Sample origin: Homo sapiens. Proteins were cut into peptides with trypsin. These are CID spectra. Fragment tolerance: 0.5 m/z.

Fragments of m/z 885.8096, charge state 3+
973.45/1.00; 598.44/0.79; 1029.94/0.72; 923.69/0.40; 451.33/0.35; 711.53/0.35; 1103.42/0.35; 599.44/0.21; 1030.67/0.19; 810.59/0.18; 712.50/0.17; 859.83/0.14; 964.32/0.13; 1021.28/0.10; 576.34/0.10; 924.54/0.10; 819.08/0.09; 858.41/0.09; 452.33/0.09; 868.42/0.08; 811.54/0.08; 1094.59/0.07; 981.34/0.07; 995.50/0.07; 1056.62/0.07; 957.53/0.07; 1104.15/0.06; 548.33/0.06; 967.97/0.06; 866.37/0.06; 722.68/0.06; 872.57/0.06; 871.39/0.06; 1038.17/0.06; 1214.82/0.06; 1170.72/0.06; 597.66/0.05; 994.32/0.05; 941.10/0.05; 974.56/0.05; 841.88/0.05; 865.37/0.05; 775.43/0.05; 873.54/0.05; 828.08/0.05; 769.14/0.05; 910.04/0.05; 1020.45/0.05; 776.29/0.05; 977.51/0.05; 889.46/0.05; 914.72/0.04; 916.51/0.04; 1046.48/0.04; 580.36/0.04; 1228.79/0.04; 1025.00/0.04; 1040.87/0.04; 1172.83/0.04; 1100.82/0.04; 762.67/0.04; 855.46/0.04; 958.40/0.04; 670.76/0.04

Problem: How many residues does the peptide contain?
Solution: Length: 22 residues.

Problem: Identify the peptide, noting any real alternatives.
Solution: YADLLQANPLDTGAMGDVVIFK[TMTpro]
Chance of being right: 99%

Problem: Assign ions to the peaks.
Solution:
451.33,y1
598.44,y2
711.53,y3
810.59,y4
941.10,y15^2
576.34,b5
775.43,b7
889.46,b8
923.69,b18^2
973.45,b19^2
1029.94,b20^2
1103.42,b21^2
452.33,y1+i
599.44,y2+i
712.50,y3+i
811.54,y4+i

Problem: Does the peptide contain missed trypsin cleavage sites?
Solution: The peptide contains none.

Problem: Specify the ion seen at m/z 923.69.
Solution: The peak at m/z 923.69 belongs to b18^2, i.e. the first 18 residues (YADLLQANPLDTGAMGDV), charge 2+.

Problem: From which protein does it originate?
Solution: Protein TASOR (TASOR, Q9UK61), residues 221 to 242.

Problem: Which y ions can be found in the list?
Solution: y1, y2, y3, y4 and y15.